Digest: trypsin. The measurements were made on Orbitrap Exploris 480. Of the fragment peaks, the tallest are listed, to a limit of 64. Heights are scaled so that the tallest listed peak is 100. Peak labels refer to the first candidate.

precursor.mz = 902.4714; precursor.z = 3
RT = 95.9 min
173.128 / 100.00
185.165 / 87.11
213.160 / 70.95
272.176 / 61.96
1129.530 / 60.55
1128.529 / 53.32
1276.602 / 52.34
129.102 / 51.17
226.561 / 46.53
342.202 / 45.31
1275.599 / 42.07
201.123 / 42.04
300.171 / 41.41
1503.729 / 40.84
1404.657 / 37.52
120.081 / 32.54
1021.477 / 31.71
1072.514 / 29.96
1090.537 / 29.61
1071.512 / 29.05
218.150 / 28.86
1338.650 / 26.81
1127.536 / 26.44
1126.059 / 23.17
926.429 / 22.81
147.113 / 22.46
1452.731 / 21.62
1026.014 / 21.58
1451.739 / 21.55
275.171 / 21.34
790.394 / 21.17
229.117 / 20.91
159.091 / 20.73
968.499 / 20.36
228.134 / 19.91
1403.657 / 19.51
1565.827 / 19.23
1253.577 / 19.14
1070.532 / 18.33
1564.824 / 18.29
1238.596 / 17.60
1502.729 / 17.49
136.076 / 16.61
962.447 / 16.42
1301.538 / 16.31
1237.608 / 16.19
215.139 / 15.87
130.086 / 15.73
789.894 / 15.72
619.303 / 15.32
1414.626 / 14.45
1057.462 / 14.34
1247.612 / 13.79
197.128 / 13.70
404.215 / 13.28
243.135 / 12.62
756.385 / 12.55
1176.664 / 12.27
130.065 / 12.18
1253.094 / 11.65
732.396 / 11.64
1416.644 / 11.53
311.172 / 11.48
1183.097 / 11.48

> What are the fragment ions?
120.081 -> imm(F); 129.102 -> y1-H2O; 130.086 -> y1-NH3; 147.113 -> y1; 185.165 -> a2; 201.123 -> y2-NH3; 213.160 -> b2; 218.150 -> y2; 275.171 -> y3; 342.202 -> b3; 619.303 -> y7; 732.396 -> y8; 962.447 -> y10; 968.499 -> y19++; 1026.014 -> y20++; 1072.514 -> y11-H2O; 1090.537 -> y11; 1126.059 -> y22++; 1237.608 -> y12; 1238.596 -> y24-NH3++; 1338.650 -> y13; 1451.739 -> y14; 1452.731 -> y14 M+1; 1564.824 -> y15; 1565.827 -> y15 M+1

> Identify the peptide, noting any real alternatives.
IVELAEDGQSVILTFKDDITAGDGAK
Confidence: 0.99
Alternatives: none found
Apparently also in the isolation window: SITDEEFKNKVLDEMYEVMGEAK (3+), giving 404.215 -> y4; 926.429 -> y8; 1057.462 -> y9; 1301.538 -> y11; 1414.626 -> y12